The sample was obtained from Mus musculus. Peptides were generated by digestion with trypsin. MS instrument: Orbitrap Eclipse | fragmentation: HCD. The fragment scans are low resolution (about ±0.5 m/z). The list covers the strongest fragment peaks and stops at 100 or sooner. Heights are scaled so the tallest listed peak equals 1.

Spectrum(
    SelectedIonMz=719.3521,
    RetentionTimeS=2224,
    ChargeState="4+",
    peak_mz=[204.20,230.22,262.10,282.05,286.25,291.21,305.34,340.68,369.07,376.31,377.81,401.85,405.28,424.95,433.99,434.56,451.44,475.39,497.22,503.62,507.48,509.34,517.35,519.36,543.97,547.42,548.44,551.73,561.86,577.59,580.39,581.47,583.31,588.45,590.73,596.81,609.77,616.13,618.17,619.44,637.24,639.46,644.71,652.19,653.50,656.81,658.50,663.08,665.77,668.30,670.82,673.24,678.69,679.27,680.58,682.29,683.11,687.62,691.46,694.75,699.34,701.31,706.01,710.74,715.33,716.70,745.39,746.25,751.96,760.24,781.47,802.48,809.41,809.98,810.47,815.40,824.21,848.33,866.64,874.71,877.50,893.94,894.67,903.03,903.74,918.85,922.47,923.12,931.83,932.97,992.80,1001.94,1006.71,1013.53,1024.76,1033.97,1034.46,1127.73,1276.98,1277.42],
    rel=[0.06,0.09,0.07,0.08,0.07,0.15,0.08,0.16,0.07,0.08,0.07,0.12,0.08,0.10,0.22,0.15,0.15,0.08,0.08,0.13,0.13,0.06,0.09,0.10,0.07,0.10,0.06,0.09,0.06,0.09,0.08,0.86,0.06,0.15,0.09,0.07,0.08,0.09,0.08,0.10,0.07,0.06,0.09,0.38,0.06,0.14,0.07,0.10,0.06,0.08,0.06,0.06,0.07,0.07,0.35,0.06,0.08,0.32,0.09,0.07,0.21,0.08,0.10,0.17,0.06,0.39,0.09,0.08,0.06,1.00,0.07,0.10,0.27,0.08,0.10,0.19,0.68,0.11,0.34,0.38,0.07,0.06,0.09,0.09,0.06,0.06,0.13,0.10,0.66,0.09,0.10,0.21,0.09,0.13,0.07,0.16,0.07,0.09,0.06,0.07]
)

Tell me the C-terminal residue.
K = lysine.

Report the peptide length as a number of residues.
It has 19 residues.

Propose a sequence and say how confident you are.
1. [TMTpro]-EM[Oxidation]VEGM[Oxidation]GGTQSEQYQEFRK[TMTpro] (0.99)

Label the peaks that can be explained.
451.44 [y1], 652.19 [y7^2], 716.70 [y8^2], 760.24 [y9^2], 824.21 [y10^2], 874.71 [y11^2], 903.03 [y12^2], 931.83 [y13^2], 1033.97 [y15^2], 581.47 [b2], 680.58 [b3], 809.41 [b4], 866.64 [b5], 1013.53 [b6], 1127.73 [b8]

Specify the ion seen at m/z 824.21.
That's y10^2 at m/z 824.21, in other words the last 10 residues (QSEQYQEFRK), charge 2+.